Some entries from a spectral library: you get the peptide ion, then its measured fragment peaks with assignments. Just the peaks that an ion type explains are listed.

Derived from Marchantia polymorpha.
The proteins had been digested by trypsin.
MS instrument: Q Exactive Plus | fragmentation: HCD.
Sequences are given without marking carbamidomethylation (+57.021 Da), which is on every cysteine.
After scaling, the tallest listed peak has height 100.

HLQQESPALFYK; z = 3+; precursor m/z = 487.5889
101.071 17 imm Q
102.055 80 imm E
110.071 57 imm H
120.081 70 imm F
129.102 77 y1-18
130.086 25 y1-17
136.075 92 imm Y
141.102 19 int PA-28
147.112 45 y1
169.097 43 int PA
199.071 16 int ES-18
217.082 8 int ES
223.155 27 a2
251.150 90 b2
254.137 9 b4^2
256.128 9 int SPA
261.159 9 int LF
277.154 100 y4-17^2
282.181 46 int PAL
310.176 36 y2
318.657 13 b5^2
332.196 7 int ALF
353.170 6 b6-18^2
353.660 8 b6-17^2
361.198 51 b3-18
362.173 14 b6^2
369.712 59 y6^2
379.208 35 b3
429.250 26 int PALF
437.215 17 b8-18^2
457.243 37 y3
490.240 10 b4-17
507.266 81 b4
570.327 28 y4
592.309 8 int PALFY
636.308 54 b5
641.364 30 y5
662.346 9 y11^2
705.332 14 b6-18
723.339 15 b6
738.418 99 y6
825.450 21 y7
Confidence in the match: 99%

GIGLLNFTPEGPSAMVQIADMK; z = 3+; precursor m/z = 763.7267
101.071 17 imm Q
102.055 22 imm E
104.053 35 imm M
120.081 100 imm F
129.102 34 y1-18
130.086 23 y1-17
143.118 36 a2
147.112 50 y1
155.082 15 int GP
171.112 24 b2
199.107 13 int TP
221.128 21 int FT-28
227.102 17 int PE
228.134 47 b3
249.123 33 int FT
278.152 41 y2
284.123 13 int PEG
341.220 21 b4
393.178 17 y3
464.214 33 y4
538.257 15 y10-18^2
577.304 28 y5
688.328 18 y6-17
705.359 42 y6
737.348 35 y14^2
804.420 51 y7
935.463 53 y8
1093.525 19 y10
Confidence in the match: 99%

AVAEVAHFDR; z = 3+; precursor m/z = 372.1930
102.055 14 imm E
110.071 13 imm H
112.087 3 imm R-17
120.081 28 imm F
143.118 100 a2
158.092 4 y1-17
171.112 26 b2
173.092 25 int AE-28
175.118 35 y1
201.086 44 int AE
201.123 18 int EV-28
209.104 6 int AH
211.106 2 int EV-18
229.118 4 int EV
287.639 32 y4^2
290.146 3 y2
300.155 14 int VAE
323.158 18 y5^2
428.207 9 y7-18^2
437.213 26 y3
472.732 28 y8^2
557.246 2 y4-17
574.271 31 y4
645.308 39 y5
744.377 26 y6
873.415 4 y7
Confidence in the match: 99%

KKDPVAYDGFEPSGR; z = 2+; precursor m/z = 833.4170
372.223 77 b3
416.225 40 y4
749.356 36 y7
824.912 19 prec-17^2
864.379 22 y8
1027.445 17 y9
1098.470 26 y10
1294.593 100 y12
1409.614 50 y13
Confidence in the match: 99%